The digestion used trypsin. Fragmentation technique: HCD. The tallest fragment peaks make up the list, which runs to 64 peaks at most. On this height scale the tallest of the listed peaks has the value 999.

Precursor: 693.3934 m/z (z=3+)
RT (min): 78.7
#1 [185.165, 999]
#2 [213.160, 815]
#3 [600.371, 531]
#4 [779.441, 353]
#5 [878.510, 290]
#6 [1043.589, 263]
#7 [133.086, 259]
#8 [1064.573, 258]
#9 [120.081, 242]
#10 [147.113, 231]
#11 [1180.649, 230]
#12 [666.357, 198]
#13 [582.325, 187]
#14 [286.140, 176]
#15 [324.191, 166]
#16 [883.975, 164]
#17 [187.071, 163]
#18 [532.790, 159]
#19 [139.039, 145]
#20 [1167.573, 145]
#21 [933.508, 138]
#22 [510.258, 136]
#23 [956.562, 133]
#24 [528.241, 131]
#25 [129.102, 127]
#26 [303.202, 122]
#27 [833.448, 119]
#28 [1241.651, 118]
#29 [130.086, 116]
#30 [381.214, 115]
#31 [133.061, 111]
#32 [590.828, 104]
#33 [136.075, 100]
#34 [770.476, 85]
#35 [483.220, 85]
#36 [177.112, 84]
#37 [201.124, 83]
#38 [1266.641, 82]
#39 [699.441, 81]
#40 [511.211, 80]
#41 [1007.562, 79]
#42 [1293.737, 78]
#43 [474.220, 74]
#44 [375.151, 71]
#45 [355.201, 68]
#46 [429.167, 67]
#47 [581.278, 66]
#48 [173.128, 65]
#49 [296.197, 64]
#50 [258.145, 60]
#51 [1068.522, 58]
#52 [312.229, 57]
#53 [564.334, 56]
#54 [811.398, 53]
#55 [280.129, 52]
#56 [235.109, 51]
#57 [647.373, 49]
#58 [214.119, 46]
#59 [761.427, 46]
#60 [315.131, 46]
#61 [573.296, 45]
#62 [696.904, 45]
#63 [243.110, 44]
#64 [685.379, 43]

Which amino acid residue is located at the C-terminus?
Lysine [K].

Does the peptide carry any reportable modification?
Modifications to report: none.

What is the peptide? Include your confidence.
VLVTSADVLHSWAVPSLGVK [99%]

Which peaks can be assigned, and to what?
y1 = 147.113, y3 = 303.202, y6 = 600.371, y7 = 699.441, y8 = 770.476, y9 = 956.562, y10 = 1043.589, y11 = 1180.649, y11++ = 590.828, y12 = 1293.737, y12++ = 647.373, y13++ = 696.904, y16++ = 833.448, y17++ = 883.975, y18++ = 933.508, b2 = 213.160, b3 = 312.229, y1-H2O = 129.102, y1-NH3 = 130.086, a2 = 185.165, int VT-CO = 173.128, int AD = 187.071, int VT = 201.124, int SLG = 258.145, int ADV = 286.140, int TSAD = 375.151

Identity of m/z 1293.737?
Ion y12 is the peak at m/z 1293.737: the last 12 residues (LHSWAVPSLGVK), charge 1+.

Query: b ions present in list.
b2 and b3.

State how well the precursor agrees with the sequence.
m/z calculated: 693.3930. Resulting error: +0.6 ppm.